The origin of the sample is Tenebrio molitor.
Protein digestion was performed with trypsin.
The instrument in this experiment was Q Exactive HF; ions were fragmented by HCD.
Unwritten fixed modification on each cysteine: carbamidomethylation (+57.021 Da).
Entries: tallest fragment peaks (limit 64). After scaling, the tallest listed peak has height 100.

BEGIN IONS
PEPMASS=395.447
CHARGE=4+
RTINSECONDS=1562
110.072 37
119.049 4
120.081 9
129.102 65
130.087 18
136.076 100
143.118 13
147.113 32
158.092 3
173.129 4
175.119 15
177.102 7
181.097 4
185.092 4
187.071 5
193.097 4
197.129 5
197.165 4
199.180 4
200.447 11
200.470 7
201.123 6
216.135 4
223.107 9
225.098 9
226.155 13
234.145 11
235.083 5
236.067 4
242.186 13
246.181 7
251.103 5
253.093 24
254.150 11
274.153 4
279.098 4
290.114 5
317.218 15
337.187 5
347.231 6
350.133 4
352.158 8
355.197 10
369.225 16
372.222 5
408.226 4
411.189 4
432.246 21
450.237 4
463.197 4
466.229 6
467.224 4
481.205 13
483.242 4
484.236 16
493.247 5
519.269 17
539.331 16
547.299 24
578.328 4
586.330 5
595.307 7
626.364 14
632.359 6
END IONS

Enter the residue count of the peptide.
13 residues long.

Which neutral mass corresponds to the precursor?
The expression (m/z − 1.00728) × 4 evaluates to 1577.759 Da.

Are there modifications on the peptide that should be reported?
No reportable modification.

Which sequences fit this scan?
1. DHVEISHNYHLSK (secure, 99%)

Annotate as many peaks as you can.
110.07	immonium H
129.10	y_1-H2O
130.09	y_1-NH3
136.08	immonium Y
147.11	y_1
173.13	internal-IS-CO
201.12	internal-IS
216.14	y_2-H2O
225.10	a_2
234.15	y_2
235.08	b_2-H2O
253.09	b_2
347.23	y_3
352.16	b_3
463.20	b_4-H2O
467.22	internal-EISH
481.21	b_4
484.24	y_8-H2O++
493.25	y_8++

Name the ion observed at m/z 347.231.
Peak at m/z 347.231, assigned y_3: the last 3 residues (LSK), charge 1+.

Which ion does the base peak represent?
You are looking at immonium Y at m/z 136.076, which corresponds to the immonium ion of tyrosine.

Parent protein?
Hexamerin 2 (A0A288EPS5), residues 47 to 59.